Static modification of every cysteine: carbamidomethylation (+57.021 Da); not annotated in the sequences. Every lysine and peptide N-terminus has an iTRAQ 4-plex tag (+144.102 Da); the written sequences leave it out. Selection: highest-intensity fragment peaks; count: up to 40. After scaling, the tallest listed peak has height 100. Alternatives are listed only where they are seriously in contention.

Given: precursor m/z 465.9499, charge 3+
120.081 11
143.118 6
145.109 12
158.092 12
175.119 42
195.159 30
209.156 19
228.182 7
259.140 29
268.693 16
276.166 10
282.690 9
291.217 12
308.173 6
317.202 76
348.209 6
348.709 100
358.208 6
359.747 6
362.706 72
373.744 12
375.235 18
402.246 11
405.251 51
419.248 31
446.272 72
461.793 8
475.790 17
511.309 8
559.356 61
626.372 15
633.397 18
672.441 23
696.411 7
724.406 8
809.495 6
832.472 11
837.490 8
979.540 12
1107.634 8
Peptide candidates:
1) KFCLLAVTR, near certain, 99%
PTMs: only the fixed ones
Theoretical neutral mass: 1394.8312 Da
Precursor mass error: -2.4 ppm
Explained intensity: 57%
Backbone bonds with an ion: 8 of 8
Source protein: Lymphocyte antigen 6K (Ly6k, Q9CWP4)
Location: 45-53
Protein's organism: Mus musculus
Observed mass: 1394.828 Da
Order not fixed by the main ion series: none
Peak identities:
120.081 11 Imm-F
143.118 6 unknown
145.109 12 cleaved tag
158.092 12 y1-NH3
175.119 42 y1
195.159 30 unknown
209.156 19 b1^2+
228.182 7 unknown
259.140 29 y2-NH3
268.693 16 unknown
276.166 10 y2
282.690 9 b2^2+
291.217 12 unknown
308.173 6 unknown
317.202 76 unknown
348.209 6 unknown
348.709 100 unknown
358.208 6 y3-NH3
359.747 6 unknown
362.706 72 b3^2+
373.744 12 unknown
375.235 18 y3
402.246 11 unknown
405.251 51 unknown
419.248 31 b4^2+
446.272 72 y4
461.793 8 unknown
475.790 17 b5^2+
511.309 8 b6^2+
559.356 61 y5
626.372 15 unknown
633.397 18 unknown
672.441 23 y6
696.411 7 a3
724.406 8 b3
809.495 6 a4
832.472 11 y7
837.490 8 b4
979.540 12 y8
1107.634 8 unknown

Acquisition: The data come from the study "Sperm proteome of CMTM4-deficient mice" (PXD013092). Sample origin: Mus musculus. The sample: material: sperm; itraq mix: Cmtm4 knockout and wild type. The protease used was trypsin. Spectrometer: Q Exactive.